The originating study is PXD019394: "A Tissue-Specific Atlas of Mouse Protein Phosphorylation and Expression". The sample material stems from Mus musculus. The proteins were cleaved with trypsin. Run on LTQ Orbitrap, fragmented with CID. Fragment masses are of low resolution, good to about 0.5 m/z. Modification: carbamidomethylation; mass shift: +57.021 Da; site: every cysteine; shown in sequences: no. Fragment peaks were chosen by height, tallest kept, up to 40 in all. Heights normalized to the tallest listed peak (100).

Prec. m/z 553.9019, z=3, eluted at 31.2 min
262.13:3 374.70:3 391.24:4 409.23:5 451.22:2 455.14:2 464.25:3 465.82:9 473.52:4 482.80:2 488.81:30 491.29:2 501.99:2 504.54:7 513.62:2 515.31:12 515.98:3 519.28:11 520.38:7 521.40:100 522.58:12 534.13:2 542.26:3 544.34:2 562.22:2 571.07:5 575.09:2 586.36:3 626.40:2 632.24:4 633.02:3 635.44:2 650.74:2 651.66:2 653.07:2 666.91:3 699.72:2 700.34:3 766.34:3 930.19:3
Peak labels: 262.13 is y2 +SR; 391.24 is y3 +E; 519.28 is y4 +Q; 632.24 is y5 +L; 562.22 is b4; 374.70 is b6^2+ +EG; 699.72 is b11^2+; 464.25 is b4-H3PO4; 409.23 is b7-H3PO4^2+; 465.82 is b8-H3PO4^2+; 586.36 is b10-H3PO4^2+; 650.74 is b11-H3PO4^2+; 521.40 is precursor-H3PO4^3+
Proposed sequence: RTHS(ph)EGS(ph)LLQESR (low); or RT(ph)HSEGS(ph)LLQESR (very low)
These differ only in where the modification sits.
From protein: Regulator of G-protein signaling 3 (Rgs3, Q9DC04)
Species: Mus musculus
Observed mass: 1658.684 Da